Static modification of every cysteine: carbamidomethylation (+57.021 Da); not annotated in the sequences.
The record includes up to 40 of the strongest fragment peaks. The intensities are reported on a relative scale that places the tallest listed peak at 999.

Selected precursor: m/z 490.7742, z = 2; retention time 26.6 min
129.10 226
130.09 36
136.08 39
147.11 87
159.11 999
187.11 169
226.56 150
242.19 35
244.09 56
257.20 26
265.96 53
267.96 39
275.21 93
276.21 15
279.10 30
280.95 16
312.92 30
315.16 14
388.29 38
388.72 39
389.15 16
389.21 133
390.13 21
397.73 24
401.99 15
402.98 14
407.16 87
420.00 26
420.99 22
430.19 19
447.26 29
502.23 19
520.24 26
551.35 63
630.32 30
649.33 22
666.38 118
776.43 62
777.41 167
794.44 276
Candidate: SVQDYLKK
Estimated confidence: confident
Also possible: -
Mods: none
Elemental formula: C44H73N11O14
Error: +0.0 ppm
Bonds covered: 7 of 7
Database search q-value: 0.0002
From protein: Peptide/nickel transport system substrate-binding protein (SAMN02745226_00706, A0A1M7SBG3)
Position in protein: 423-430
Precursor neutral mass: 979.534 Da
Peaks accounted for: a2 = 159.11, y6 = 794.44, y1-H2O = 129.10, b2 = 187.11, y6-NH3 = 777.41, y6-NH3^2 = 389.21, y5 = 666.38, y2 = 275.21, y1 = 147.11, QDY internal = 407.16, y4 = 551.35, y6-H2O = 776.43, QD internal = 244.09, immonium Y = 136.08, y6-H2O^2 = 388.72, y3 = 388.29, y1-NH3 = 130.09, LK internal = 242.19, DY internal = 279.10, y7^2 = 447.26, y2-H2O = 257.20, QDYL internal = 520.24, y6^2 = 397.73, b3 = 315.16

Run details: Sample species: Fervidobacterium gondwanense DSM 13020. Experimental condition: strain: DSM 13020; genome: CP126501. Digestion of the proteins employed trypsin. Note that the instrument was Orbitrap Exploris 480.